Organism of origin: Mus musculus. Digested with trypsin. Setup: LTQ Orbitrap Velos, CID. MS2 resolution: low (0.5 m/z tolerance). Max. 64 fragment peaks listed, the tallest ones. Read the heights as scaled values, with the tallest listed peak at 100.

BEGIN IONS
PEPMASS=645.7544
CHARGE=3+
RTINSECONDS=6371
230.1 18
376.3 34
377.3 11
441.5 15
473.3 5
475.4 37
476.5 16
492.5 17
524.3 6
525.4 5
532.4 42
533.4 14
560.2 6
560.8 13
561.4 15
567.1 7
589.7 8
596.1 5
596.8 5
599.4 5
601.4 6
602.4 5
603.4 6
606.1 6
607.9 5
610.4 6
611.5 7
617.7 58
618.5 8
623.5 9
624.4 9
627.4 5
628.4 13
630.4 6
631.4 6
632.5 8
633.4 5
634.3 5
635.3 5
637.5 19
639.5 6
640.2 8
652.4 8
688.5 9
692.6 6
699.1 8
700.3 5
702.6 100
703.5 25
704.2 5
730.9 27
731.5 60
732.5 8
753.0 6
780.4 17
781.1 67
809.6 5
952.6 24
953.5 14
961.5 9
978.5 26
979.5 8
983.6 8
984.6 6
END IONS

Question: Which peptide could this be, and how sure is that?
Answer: (+229.16)-VPLLTAGAPALGIGVK(+229.16) [99%]

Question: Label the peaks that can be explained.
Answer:
- 376.3: y1
- 475.4: y2
- 532.4: y3
- 983.6: y8
- 492.5: y8++
- 699.1: y13++
- 652.4: b4
- 441.5: b7++
- 952.6: b8
- 560.8: b10++
- 617.7: b11++
- 702.6: b13++
- 730.9: b14++
- 780.4: b15++
- 628.4: y4-NH3
- 377.3: y1 M+1
- 476.5: y2 M+1
- 533.4: y3 M+1
- 953.5: b8 M+1
- 984.6: y8 M+1

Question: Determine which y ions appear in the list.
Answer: y1, y2, y3, y8 and y13.

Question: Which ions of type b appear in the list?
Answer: b4, b7, b8, b10, b11, b13, b14 and b15.

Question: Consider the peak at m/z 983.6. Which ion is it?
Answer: m/z 983.6, ion y8, the last 8 residues (PALGIGVK), charge 1+.

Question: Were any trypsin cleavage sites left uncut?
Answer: None.